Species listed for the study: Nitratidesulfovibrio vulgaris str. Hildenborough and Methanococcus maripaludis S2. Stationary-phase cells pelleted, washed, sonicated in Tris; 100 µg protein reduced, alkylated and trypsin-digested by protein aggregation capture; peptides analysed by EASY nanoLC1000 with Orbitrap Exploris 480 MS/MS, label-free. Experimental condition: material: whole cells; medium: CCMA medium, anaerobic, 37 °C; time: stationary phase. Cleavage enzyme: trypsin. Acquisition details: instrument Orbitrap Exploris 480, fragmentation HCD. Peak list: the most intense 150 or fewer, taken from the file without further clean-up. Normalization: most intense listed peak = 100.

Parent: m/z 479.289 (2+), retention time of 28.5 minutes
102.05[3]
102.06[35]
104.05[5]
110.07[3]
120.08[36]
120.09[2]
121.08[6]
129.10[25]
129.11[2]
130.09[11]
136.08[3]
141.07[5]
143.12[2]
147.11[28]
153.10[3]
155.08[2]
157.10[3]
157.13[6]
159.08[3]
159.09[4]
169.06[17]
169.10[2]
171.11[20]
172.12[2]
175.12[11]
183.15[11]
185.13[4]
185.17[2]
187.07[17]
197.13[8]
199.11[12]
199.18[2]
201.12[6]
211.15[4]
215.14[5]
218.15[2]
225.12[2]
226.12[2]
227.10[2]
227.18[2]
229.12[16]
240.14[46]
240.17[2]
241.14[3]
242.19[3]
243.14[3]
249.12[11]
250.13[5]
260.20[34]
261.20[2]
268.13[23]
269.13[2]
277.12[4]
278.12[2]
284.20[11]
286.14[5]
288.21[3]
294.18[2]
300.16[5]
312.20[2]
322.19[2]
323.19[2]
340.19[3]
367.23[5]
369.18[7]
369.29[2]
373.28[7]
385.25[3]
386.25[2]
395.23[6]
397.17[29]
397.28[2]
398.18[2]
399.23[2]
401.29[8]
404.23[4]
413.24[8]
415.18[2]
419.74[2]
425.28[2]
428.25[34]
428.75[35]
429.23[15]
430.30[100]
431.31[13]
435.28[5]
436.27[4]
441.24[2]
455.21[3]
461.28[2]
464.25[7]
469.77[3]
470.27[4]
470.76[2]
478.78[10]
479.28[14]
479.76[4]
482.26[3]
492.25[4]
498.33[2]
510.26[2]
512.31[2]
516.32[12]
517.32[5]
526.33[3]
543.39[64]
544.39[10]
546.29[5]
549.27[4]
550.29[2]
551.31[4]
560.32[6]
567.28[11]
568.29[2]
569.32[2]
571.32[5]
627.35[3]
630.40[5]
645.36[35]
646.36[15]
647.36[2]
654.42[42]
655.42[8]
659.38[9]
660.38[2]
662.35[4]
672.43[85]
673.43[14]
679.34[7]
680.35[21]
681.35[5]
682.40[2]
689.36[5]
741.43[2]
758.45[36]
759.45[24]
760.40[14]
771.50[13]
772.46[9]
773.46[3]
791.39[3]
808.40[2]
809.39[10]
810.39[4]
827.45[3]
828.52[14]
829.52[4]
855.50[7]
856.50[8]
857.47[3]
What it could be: {"EGVEIGLLK": 0.99}
Modified residues: none | Elemental formula: C43H76N10O14 | Backbone bonds with an ion: 8 of 8 | Protein: Pyruvate synthase subunit PorA (porA, Q6LX47) | Position in protein: 288-296
Ions assigned:
m/z 102.06: a1
m/z 129.10: y1-18
m/z 130.09: y1-17
m/z 143.12: IG-28 internal
m/z 147.11: y1
m/z 157.10: GV internal
m/z 159.08: a2
m/z 169.06: b2-18
m/z 171.11: IG internal
m/z 172.12: IG internal iso1
m/z 187.07: b2
m/z 199.18: LL-28 internal
m/z 201.12: VE-28 internal
m/z 215.14: EI-28 internal
m/z 225.12: EI-18 internal
m/z 227.18: LL internal
m/z 229.12: VE internal
m/z 242.19: y2-18
m/z 243.14: EI internal
m/z 260.20: y2
m/z 261.20: y2 iso1
m/z 268.13: b3-18
m/z 269.13: b3-18 iso1
m/z 284.20: IGL internal
m/z 286.14: b3
m/z 300.16: EIG internal
m/z 373.28: y3
m/z 397.17: b4-18
m/z 398.18: b4-18 iso1
m/z 399.23: GVEI internal
m/z 413.24: EIGL internal
m/z 415.18: b4
m/z 430.30: y4
m/z 431.31: y4 iso1
m/z 479.28: precursor^2+
m/z 510.26: b5-18
m/z 543.39: y5
m/z 544.39: y5 iso1
m/z 567.28: b6-18
m/z 568.29: b6-18 iso1
m/z 654.42: y6-18
m/z 655.42: y6-18 iso1
m/z 672.43: y6
m/z 673.43: y6 iso1
m/z 771.50: y7
m/z 828.52: y8
m/z 829.52: y8 iso1